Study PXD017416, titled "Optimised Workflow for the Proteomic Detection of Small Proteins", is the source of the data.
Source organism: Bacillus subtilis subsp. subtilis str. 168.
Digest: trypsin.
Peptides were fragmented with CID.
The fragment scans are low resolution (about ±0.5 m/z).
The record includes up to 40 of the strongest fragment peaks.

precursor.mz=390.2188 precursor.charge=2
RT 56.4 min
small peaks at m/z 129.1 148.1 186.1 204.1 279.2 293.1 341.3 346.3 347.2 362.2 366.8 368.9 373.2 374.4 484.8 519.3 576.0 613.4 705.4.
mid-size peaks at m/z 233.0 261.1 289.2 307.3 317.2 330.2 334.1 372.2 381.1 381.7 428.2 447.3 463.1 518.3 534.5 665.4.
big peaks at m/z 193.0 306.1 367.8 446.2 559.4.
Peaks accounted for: 204.1 [y2], 317.2 [y3], 446.2 [y4], 334.1 [b3], 463.1 [b4], 129.1 [y1-H2O], 186.1 [y2-H2O], 428.2 [y4-H2O], 306.1 [a3], 381.1 [precursor-H2O++], 447.3 [y4 isotope]
Putative IDs:
1. YLGEIGK (0.55)
2. YGLEIGK (0.20)
The peaks leave doubt about the order of one residue pair.
Neutral mass: 778.423 Da